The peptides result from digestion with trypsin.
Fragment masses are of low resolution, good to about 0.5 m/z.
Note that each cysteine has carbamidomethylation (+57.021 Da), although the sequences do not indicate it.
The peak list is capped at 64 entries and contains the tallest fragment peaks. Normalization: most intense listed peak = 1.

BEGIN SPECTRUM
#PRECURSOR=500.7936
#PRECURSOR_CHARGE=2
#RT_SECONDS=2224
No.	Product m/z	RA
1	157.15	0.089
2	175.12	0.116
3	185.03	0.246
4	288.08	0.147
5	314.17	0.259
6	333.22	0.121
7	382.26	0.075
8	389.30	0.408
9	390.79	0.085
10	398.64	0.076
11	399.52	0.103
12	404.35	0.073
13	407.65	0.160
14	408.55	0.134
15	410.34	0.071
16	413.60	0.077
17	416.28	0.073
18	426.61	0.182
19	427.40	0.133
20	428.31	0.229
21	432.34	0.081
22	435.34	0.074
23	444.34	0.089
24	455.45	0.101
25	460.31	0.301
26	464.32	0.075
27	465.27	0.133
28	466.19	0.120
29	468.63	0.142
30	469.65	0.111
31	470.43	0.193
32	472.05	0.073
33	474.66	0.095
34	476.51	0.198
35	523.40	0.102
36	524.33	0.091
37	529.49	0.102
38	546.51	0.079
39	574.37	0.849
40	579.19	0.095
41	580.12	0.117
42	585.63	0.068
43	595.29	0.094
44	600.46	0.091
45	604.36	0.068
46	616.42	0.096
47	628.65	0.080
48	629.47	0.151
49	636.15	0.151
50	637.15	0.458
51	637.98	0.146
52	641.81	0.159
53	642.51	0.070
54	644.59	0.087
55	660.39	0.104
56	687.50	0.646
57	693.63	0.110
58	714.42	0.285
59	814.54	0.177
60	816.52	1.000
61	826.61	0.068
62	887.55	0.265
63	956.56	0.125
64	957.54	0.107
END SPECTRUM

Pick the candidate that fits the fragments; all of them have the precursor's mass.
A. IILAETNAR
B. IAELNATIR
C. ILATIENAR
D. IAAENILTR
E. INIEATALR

The peptide is IAELNATIR (B). Per candidate, the matched b and y ions number 5 for A, 14 for B, 6 for C, 9 for D and 9 for E.

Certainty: high
Explained peaks: 175.12 y1; 389.30 y3; 460.31 y4; 574.37 y5; 687.50 y6; 816.52 y7; 887.55 y8; 444.34 y8^2+; 185.03 b2; 314.17 b3; 826.61 b8; 435.34 y8-H2O^2+; 410.34 b4-NH3; 523.40 b5-H2O; 595.29 b6-NH3; 157.15 a2 or y1-H2O